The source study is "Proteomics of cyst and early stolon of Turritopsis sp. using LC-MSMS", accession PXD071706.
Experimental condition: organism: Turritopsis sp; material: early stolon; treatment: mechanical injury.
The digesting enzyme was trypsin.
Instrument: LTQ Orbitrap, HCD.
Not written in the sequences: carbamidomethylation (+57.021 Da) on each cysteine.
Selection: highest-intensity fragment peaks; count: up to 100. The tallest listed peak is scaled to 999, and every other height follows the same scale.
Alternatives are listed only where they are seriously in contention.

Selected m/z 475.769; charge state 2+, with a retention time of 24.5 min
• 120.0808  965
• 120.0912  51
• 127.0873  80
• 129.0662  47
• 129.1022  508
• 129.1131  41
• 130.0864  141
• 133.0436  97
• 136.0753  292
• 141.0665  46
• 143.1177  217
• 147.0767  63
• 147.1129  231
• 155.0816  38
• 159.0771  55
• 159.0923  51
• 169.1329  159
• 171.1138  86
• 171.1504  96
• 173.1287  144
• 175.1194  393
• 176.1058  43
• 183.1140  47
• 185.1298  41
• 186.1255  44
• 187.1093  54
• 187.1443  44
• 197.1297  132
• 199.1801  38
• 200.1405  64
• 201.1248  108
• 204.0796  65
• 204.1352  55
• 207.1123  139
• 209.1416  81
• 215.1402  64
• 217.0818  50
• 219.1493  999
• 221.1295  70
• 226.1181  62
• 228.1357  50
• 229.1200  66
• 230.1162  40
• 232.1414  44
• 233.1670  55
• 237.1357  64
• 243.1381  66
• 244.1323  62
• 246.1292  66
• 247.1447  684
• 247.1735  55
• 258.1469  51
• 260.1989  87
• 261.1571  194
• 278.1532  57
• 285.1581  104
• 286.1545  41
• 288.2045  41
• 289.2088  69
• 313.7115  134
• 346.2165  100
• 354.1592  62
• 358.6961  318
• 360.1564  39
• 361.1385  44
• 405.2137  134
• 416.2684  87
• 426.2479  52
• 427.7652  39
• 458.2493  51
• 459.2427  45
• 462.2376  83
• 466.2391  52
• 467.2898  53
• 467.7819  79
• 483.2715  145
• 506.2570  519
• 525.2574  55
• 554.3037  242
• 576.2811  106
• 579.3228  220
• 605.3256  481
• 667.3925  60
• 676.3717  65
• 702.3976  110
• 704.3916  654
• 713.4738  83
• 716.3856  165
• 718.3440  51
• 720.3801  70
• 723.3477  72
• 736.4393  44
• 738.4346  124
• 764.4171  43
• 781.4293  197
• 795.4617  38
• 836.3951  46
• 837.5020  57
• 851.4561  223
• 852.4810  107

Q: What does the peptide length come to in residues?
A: It contains 9 residues.

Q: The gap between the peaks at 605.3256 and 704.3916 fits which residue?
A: The gap amounts to 99.0660; the matching residue is valine (V) at residue mass 99.0684.

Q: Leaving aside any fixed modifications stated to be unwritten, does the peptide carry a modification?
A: Negative.

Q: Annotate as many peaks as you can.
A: [(120.0808, "Imm-F"), (129.1022, "y(1)-H2O"), (130.0864, "y(1)-NH3"), (141.0665, "internal TG-H2O"), (147.1129, "y(1)"), (159.0771, "internal TG"), (173.1287, "internal VT-CO"), (183.1140, "internal VT-H2O"), (201.1248, "internal VT"), (219.1493, "a(2)"), (244.1323, "y(2)-NH3"), (247.1447, "b(2)"), (258.1469, "internal VTG"), (261.1571, "y(2)"), (346.2165, "b(3)"), (405.2137, "y(4)"), (506.2570, "y(5)"), (605.3256, "y(6)"), (704.3916, "y(7)"), (851.4561, "y(8)")]

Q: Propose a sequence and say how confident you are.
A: VFVVTGSNK [secure]

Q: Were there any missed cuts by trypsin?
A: It has none.

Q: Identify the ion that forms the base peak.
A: Ion: a(2). m/z: 219.1493. Corresponds to the first 2 residues (VF), charge 1+, minus CO.

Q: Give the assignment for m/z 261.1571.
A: m/z 261.1571 is assigned as y(2), that is, the last 2 residues (NK), charge 1+.

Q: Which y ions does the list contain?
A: y1, y2, y4, y5, y6, y7 and y8.